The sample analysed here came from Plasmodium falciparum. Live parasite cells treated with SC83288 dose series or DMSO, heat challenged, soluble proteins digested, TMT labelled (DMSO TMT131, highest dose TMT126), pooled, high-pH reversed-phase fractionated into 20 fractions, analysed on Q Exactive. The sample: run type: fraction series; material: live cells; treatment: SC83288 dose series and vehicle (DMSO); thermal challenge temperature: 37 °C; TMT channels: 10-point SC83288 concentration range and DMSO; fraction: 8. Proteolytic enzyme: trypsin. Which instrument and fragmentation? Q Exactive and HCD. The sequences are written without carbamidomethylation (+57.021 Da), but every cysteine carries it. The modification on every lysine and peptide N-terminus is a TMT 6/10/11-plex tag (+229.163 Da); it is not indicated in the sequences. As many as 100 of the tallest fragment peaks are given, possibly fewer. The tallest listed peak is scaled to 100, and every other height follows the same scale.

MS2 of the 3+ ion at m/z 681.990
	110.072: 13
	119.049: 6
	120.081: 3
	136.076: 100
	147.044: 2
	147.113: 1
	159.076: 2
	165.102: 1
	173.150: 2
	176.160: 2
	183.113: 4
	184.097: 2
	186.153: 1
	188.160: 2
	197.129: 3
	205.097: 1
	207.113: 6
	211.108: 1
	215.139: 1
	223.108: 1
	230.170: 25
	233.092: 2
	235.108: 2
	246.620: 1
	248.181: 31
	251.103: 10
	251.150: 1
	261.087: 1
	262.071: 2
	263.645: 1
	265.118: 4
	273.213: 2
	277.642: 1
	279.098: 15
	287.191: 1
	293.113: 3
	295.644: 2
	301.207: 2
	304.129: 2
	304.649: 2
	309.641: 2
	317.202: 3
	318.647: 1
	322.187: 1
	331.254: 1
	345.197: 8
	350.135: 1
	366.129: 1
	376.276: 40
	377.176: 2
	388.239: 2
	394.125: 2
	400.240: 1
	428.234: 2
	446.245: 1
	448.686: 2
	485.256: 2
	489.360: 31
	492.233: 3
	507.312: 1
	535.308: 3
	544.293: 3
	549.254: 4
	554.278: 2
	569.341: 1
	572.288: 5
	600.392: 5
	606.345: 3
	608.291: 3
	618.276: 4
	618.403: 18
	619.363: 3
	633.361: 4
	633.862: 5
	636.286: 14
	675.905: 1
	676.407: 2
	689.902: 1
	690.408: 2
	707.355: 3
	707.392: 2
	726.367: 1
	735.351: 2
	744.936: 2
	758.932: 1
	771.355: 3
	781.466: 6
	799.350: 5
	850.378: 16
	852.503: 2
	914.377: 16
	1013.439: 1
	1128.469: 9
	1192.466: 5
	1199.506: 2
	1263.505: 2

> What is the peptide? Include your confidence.
DM(ox)GSYDYDAYELK (prob. 0.99)

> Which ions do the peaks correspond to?
136.08 -> imm Y, 207.11 -> int(AY-CO), 223.11 -> int(SY-CO), 230.17 -> intact tag, 233.09 -> int(SY-H2O), 235.11 -> int(AY), 251.10 -> int(SY), 265.12 -> int(YE-CO), 279.10 -> int(YD), 293.11 -> int(YE), 317.20 -> a1+, 345.20 -> b1+, 350.14 -> int(YDA), 366.13 -> int(SYD), 376.28 -> y1+, 394.13 -> int(DYD), 428.23 -> b2-CH4SO+, 485.26 -> b3-CH4SO+, 489.36 -> y2+, 492.23 -> b2+, 549.25 -> b3+, 572.29 -> b4-CH4SO+, 600.39 -> y3-H2O+, 608.29 -> a4+, 618.28 -> b4-H2O+, 618.40 -> y3+, 636.29 -> b4+, 735.35 -> b5-CH4SO+, 771.36 -> a5+, 781.47 -> y4+, 799.35 -> b5+, 850.38 -> b6-CH4SO+, 852.50 -> y5+, 914.38 -> b6+, 1013.44 -> b7-CH4SO+, 1128.47 -> b8-CH4SO+, 1192.47 -> b8+, 1199.51 -> b9-CH4SO+, 1263.51 -> b9+